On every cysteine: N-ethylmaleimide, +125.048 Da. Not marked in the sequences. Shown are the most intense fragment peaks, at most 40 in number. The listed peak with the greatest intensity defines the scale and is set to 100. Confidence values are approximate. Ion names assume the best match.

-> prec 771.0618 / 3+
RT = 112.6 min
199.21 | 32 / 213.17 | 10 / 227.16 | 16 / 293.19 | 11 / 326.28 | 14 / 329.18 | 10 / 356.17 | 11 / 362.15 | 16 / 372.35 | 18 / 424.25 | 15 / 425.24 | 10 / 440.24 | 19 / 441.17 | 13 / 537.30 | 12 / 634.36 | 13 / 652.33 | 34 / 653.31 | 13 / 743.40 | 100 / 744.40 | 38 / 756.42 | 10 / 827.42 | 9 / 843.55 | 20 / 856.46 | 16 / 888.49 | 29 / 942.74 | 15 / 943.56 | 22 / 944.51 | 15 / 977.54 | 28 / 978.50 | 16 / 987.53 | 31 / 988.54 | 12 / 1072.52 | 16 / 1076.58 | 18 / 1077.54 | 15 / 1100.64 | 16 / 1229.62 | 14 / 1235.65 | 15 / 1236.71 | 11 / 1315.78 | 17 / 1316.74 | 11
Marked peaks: 743.40 -> y_6 | 372.35 -> y_6(2+) | 856.46 -> y_7 +L | 943.56 -> y_8 +S | 1072.52 -> y_9 +E | 1235.65 -> y_10 +Y | 213.17 -> b_2 +[Acetyl]-LG | 424.25 -> b_5 +PGG | 537.30 -> b_6 +L | 652.33 -> b_7 +D | 977.54 -> b_10 +PVE | 1076.58 -> b_11 +V | 634.36 -> b_7-H2O | 653.31 -> b_7 iso1 | 744.40 -> y_6 iso1 | 978.50 -> b_10 iso1 | 1077.54 -> b_11 iso1 | 1236.71 -> y_10 iso1
Interpretation: [Acetyl]-LGPGGLDPVEVYESLPEELQK
ID confidence: 85%
Also possible: nothing close
PTMs: acetylation on the N-terminus
Matched intensity: 54%
Backbone bonds with an ion: 10 of 20
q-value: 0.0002
Order not shown by the fragments: L1-G2, P3-G5, P8-E10, P16-K21

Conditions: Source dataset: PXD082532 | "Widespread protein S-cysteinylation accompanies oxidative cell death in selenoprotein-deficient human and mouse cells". Species listed for the study: Homo sapiens and Mus musculus. The digesting enzyme was trypsin. Data were collected with HCD fragmentation on Orbitrap Fusion Lumos. Fragment tolerance: 0.5 m/z.